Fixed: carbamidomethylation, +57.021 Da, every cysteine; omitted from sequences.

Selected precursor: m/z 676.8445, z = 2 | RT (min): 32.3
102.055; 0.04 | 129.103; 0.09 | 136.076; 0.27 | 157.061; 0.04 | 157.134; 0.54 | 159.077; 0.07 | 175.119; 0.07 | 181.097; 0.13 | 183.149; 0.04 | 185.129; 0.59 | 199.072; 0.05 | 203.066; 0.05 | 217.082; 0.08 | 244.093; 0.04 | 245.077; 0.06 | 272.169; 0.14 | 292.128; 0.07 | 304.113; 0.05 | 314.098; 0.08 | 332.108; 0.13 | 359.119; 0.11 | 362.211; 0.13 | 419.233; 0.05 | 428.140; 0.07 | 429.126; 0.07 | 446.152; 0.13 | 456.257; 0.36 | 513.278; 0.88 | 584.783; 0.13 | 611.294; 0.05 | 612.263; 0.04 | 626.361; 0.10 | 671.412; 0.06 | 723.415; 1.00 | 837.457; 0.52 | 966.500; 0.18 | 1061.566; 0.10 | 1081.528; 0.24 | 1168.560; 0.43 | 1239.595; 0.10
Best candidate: YQGGEFPLKADK
Probability: 60%
Also possible: another sequence or form (40%)
Peak assignments:
136.076 imm Y
1061.566 y10
129.103 y1-H2O
292.128 b2
671.412 y6
102.055 imm E

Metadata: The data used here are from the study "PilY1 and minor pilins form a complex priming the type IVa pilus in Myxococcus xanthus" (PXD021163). The sample was obtained from Myxococcus xanthus DK 1622. Sample details: strain: DK1622 derivative. Enzyme used for proteolysis: trypsin. Mass spectrometer used: Q Exactive.